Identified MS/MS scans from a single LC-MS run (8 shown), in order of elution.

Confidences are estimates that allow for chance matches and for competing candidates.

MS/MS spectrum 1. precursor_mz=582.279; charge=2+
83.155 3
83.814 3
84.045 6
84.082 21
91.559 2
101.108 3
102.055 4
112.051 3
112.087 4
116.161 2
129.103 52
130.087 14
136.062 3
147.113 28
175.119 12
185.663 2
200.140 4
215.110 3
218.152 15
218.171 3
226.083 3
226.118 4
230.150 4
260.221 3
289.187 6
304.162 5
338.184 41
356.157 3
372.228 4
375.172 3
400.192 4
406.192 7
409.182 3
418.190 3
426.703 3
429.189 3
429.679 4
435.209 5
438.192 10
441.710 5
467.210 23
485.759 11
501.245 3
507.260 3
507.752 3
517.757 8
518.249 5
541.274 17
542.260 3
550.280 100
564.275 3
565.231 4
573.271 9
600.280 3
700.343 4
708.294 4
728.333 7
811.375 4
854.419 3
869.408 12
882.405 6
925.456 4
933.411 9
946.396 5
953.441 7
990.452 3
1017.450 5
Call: ENREAQM(ox)AAK (prob. 99%)
Backbone bonds with an ion: 7 of 9; Organism: Homo sapiens
Interpreted peaks:
84.05	imm. E-H2O
84.08	imm. K-NH3
101.11	imm. K
102.06	a1
112.09	imm. R-NH3
129.10	y1-H2O
130.09	y1-NH3
147.11	y1
200.14	y2-H2O
218.15	y2
226.08	b2-H2O
289.19	y3
356.16	b6-NH3 2+
372.23	y4-CH4SO
400.19	b3
429.19	b7-H2O 2+
429.68	b7-NH3 2+
438.19	b7 2+
485.76	y9-CH4SO 2+
517.76	y9 2+
550.28	precursor-CH4SO 2+
564.28	y5
573.27	precursor-H2O 2+
600.28	b5
700.34	a6
728.33	b6
811.38	b7-CH4SO
882.41	b8-CH4SO
946.40	b8
953.44	b9-CH4SO
1017.45	b9

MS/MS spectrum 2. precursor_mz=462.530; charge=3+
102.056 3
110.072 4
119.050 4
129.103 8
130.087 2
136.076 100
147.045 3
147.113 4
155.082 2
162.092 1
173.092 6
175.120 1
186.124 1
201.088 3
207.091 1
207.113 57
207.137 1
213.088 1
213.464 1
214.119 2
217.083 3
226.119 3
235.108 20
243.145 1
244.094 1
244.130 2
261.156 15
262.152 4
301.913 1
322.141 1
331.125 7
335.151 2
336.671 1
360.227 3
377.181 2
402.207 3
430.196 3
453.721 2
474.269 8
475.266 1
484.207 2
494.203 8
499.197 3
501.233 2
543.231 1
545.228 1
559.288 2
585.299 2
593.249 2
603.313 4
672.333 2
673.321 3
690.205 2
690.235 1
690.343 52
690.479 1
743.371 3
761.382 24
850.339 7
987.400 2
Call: AETPHGAEEEC(cam)R (prob. 90%)
Backbone bonds with an ion: 5 of 11; Organism: Homo sapiens
Interpreted peaks:
102.06	imm. E
110.07	imm. H
173.09	a2
175.12	y1
201.09	b2
335.15	y2
494.20	y8 2+
593.25	y10 2+
850.34	y7
987.40	y8
Likely also present: YASENVNK, 2+, precursor 462.73. Ions: y1 147.11, b2 235.11, y2 261.16, b3 322.14, y3 360.23, y4 474.27, y5 603.31, y6 690.34, y7 761.38

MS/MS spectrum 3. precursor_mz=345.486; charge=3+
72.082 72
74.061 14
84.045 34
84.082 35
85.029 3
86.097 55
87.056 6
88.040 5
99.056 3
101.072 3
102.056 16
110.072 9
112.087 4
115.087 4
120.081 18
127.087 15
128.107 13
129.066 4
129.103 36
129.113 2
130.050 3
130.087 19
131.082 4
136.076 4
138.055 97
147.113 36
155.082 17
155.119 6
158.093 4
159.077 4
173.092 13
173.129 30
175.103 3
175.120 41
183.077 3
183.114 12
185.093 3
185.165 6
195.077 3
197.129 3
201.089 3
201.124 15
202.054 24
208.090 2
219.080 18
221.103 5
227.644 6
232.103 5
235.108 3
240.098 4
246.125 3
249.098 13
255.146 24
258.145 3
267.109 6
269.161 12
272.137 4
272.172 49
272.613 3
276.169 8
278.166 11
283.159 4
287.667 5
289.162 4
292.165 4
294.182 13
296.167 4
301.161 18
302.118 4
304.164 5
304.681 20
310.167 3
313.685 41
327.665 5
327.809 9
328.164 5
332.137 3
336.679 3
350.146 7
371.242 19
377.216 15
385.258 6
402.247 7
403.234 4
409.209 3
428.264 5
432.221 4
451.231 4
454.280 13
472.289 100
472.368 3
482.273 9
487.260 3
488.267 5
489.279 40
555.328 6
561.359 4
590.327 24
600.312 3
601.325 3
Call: EHTEEDFK (prob. 90%)
Backbone bonds with an ion: 4 of 7; Organism: Homo sapiens
Interpreted peaks:
74.06	y1 2+
84.05	imm. E-H2O
84.08	imm. K-NH3
88.04	imm. D
102.06	a1
110.07	imm. H
120.08	imm. F
129.10	y1-H2O
130.09	y1-NH3
147.11	y1
240.10	b4-H2O 2+
267.11	b2
276.17	y2-H2O
294.18	y2
350.15	b3-H2O
409.21	y3

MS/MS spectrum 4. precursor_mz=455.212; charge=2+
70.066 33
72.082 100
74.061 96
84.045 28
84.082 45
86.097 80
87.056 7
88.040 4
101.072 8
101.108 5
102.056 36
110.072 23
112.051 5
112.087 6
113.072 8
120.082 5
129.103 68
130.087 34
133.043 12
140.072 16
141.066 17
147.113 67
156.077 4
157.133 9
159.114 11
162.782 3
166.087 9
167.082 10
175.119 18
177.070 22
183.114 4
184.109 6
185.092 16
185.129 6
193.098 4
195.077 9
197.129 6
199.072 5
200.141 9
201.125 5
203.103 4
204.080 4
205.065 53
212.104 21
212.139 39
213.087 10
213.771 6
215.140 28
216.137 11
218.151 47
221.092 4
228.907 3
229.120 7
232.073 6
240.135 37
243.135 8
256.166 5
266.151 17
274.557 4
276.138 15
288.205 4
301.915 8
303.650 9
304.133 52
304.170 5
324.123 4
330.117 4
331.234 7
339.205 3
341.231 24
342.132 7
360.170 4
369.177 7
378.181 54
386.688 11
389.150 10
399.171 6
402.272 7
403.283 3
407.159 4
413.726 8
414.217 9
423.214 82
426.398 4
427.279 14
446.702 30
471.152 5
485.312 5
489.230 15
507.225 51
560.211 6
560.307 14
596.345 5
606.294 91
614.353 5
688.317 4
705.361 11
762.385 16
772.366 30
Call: M(ox)GVVEC(cam)AK (prob. 99%)
Backbone bonds with an ion: 7 of 7; Organism: Homo sapiens
Interpreted peaks:
72.08	imm. V
84.05	imm. E-H2O
84.08	imm. K-NH3
101.11	imm. K
102.06	imm. E
129.10	y1-H2O
130.09	y1-NH3
133.04	imm. C(cam)
141.07	b2-CH4SO
147.11	y1
177.07	a2
200.14	y2-H2O
201.13	y2-NH3
205.07	b2
218.15	y2
240.14	b3-CH4SO
256.17	GVV internal
276.14	a3
303.65	y5 2+
304.13	b3
339.21	b4-CH4SO
360.17	y3-H2O
378.18	y3
389.15	VEC(cam) internal
423.21	precursor-CH4SO 2+
446.70	precursor-NH3 2+
507.23	y4
606.29	y5
705.36	y6
762.39	y7

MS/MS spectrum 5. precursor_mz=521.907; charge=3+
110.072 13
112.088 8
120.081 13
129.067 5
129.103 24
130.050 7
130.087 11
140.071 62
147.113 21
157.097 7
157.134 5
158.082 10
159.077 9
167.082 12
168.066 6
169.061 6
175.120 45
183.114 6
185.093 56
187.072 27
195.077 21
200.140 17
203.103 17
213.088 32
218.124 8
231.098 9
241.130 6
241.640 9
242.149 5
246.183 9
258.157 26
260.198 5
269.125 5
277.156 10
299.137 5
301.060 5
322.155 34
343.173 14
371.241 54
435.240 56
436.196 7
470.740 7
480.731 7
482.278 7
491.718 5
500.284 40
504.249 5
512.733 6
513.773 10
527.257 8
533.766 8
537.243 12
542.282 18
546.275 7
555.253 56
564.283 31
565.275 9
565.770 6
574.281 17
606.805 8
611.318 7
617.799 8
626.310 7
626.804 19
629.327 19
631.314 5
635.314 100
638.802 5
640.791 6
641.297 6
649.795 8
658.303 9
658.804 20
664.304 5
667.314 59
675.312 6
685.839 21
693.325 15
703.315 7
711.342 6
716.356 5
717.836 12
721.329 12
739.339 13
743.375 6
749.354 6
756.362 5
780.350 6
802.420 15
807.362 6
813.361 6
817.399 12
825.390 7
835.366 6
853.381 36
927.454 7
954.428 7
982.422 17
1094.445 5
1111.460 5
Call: ETGERPSNEEIM(ox)R (prob. 99%)
Backbone bonds with an ion: 10 of 12; Organism: Homo sapiens
Interpreted peaks:
112.09	imm. R-NH3
175.12	y1
203.10	a2
213.09	b2-H2O
218.12	y3 2+
231.10	b2
258.16	y2-CH4SO
299.14	PSN internal
322.16	y2
343.17	GER internal
371.24	y3-CH4SO
435.24	y3
436.20	b8 2+
491.72	b9-H2O 2+
500.28	y4-CH4SO
542.28	y9-CH4SO 2+
546.28	y4-H2O
555.25	b5-H2O
564.28	y4
565.28	y9-H2O 2+
565.77	y9-NH3 2+
574.28	y9 2+
606.81	y10-CH4SO 2+
629.33	y5-CH4SO
635.31	y11-CH4SO 2+
638.80	y10 2+
658.30	y11-H2O 2+
658.80	y11-NH3 2+
667.31	y11 2+
675.31	y5-H2O
685.84	y12-CH4SO 2+
693.33	y5
717.84	y12 2+
739.34	b7-H2O
743.38	y6-CH4SO
807.36	y6
853.38	b8-H2O
927.45	y8-CH4SO
982.42	b9-H2O
1111.46	b10-H2O

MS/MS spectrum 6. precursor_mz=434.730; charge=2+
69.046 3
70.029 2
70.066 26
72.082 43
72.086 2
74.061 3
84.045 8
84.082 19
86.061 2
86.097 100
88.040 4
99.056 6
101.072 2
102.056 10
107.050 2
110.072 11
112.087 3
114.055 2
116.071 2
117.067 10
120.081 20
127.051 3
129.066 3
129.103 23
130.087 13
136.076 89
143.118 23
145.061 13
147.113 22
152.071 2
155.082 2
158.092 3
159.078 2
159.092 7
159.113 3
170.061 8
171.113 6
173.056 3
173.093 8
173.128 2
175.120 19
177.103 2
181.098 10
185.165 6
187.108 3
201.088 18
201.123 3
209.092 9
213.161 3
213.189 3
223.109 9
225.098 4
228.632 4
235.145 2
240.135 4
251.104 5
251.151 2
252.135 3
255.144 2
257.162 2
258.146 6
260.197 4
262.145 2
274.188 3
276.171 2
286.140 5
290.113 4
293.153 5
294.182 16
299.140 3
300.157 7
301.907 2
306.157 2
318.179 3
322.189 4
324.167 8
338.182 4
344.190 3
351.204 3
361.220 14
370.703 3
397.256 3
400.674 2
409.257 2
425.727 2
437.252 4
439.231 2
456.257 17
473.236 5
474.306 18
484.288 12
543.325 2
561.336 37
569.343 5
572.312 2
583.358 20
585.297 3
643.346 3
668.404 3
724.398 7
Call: GSYSLSVR (prob. 99%)
Backbone bonds with an ion: 6 of 7
Interpreted peaks:
72.08	imm. V
86.10	imm. L/I
112.09	imm. R-NH3
117.07	a2
127.05	b2-H2O
136.08	imm. Y
145.06	b2
158.09	y1-NH3
159.11	SV-CO internal
173.13	SL-CO internal
175.12	y1
187.11	SV internal
201.12	SL internal
223.11	SY-CO internal
251.10	SY internal
257.16	y2-NH3
274.19	y2
290.11	b3-H2O
344.19	y3-NH3
361.22	y3
425.73	precursor-H2O 2+
474.31	y4
543.33	y5-H2O
561.34	y5
724.40	y6

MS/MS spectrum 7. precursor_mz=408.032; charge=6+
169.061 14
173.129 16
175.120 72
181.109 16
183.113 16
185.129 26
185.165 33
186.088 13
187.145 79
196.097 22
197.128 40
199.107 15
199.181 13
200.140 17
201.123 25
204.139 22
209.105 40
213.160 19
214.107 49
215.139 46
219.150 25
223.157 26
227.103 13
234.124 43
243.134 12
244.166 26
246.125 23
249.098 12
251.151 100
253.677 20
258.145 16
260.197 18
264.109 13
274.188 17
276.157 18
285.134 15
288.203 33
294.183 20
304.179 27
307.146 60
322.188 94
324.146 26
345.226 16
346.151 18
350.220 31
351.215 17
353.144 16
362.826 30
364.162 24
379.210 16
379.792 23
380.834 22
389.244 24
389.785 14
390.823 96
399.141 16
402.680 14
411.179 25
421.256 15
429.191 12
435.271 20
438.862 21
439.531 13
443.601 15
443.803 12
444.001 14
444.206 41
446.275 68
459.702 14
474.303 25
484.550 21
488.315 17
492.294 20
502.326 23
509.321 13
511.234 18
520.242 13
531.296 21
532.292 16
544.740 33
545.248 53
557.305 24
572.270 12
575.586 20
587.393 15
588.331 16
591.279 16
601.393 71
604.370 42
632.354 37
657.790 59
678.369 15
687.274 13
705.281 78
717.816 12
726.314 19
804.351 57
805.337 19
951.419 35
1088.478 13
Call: VIHALGQSWHPEHFVC(cam)THC(cam)K (prob. 99%)
Backbone bonds with an ion: 13 of 19; Organism: Homo sapiens
Interpreted peaks:
185.17	a2
213.16	b2
307.15	y2
322.19	IHA internal
346.15	HPE-H2O internal
350.22	b3
353.14	y5 2+
364.16	HPE internal
379.21	HALG internal
402.68	y6 2+
411.18	SWH internal
421.26	b4
435.27	IHAL internal
438.86	y10 3+
444.21	y3
484.55	y11 3+
511.23	PEHF internal
544.74	y8 2+
545.25	y4
575.59	y13 3+
657.79	y10 2+
687.27	y5-H2O
705.28	y5
726.31	y11 2+
804.35	y6
951.42	y7
1088.48	y8

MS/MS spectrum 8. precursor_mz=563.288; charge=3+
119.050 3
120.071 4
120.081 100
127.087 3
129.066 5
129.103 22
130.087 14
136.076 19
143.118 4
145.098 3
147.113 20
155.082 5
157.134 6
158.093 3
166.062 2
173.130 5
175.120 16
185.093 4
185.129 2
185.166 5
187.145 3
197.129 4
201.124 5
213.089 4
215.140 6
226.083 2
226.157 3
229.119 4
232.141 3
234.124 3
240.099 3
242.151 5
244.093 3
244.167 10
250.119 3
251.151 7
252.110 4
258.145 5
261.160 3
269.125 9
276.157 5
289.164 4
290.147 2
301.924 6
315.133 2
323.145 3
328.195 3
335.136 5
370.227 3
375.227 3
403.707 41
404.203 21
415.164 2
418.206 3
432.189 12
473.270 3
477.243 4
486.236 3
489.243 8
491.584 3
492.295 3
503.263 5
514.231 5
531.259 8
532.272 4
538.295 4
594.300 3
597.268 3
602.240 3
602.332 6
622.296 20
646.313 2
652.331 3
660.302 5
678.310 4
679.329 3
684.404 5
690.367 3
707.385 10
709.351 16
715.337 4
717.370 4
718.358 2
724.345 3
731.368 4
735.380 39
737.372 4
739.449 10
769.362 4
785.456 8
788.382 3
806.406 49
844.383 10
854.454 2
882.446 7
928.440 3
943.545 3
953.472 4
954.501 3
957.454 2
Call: LHGQEGLFPGNYVEK (prob. 99%)
Backbone bonds with an ion: 10 of 14; Organism: Homo sapiens
Interpreted peaks:
120.08	imm. F
127.09	PG-CO internal
129.10	y1-H2O
130.09	y1-NH3
136.08	imm. Y
147.11	y1
155.08	PG internal
201.12	VE-CO internal
229.12	VE internal
251.15	b2
258.15	y2-H2O
261.16	LF internal
269.13	PGN internal
276.16	y2
315.13	GQE internal
323.15	HGQ internal
335.14	GNY internal
375.23	y3
403.71	y7 2+
432.19	PGNY internal
477.24	y8 2+
531.26	PGNYV internal
538.30	y4
594.30	a6
622.30	b6
652.33	y5
660.30	PGNYVE internal
707.39	a7
709.35	y6
717.37	b7-H2O
718.36	b7-NH3
735.38	b7
806.41	y7
854.45	a8
882.45	b8
953.47	y8

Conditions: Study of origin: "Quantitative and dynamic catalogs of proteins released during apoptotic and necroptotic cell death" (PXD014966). Source species: Homo sapiens. The study maps proteins released by human myeloid cells undergoing TNF-induced apoptosis or necroptosis using label-free proteomics in time-course experiments. These runs are total proteomes of cells treated with vehicle, a caspase inhibitor, or TNF plus a SMAC mimetic for 1 to 7 hours. Recorded for this sample: time: 1 h; method: label-free. Protein digestion was performed with trypsin. Fragmentation was carried out by HCD.